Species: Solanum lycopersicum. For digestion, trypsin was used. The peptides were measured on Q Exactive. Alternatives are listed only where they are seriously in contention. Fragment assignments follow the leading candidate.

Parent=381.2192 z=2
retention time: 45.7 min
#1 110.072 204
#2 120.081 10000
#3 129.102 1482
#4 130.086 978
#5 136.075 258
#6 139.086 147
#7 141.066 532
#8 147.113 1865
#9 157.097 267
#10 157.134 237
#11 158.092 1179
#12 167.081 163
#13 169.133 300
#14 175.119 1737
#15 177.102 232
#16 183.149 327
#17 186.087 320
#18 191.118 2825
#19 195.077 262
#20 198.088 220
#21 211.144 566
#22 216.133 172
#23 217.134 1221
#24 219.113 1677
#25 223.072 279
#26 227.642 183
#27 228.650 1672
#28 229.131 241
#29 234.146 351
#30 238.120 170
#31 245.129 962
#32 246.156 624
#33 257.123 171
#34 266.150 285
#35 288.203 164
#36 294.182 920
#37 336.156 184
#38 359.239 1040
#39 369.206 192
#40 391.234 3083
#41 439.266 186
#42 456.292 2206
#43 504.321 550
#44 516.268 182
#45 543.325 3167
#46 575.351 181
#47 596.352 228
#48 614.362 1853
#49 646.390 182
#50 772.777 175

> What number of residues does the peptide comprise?
It has 7 residues.

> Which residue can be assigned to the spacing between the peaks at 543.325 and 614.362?
Observed difference: 71.037. Matching residue: alanine (A). Residue mass: 71.037.

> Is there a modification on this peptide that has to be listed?
Negative.

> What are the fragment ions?
175.119  y1
246.156  y2
359.239  y3
456.292  y4
228.650  y4^2
543.325  y5
614.362  y6
219.113  b2
158.092  y1-NH3
229.131  y2-NH3
439.266  y4-NH3
596.352  y6-H2O
191.118  a2
183.149  internal-PL-CO
211.144  internal-PL
120.081  immonium F

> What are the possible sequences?
#1 FASPLAR (confidence 99%)

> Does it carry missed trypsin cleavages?
No missed cleavages.

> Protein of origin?
Acetyltransferase component of pyruvate dehydrogenase complex (LOC101244498, A0A3Q7H441), residues 266 to 272.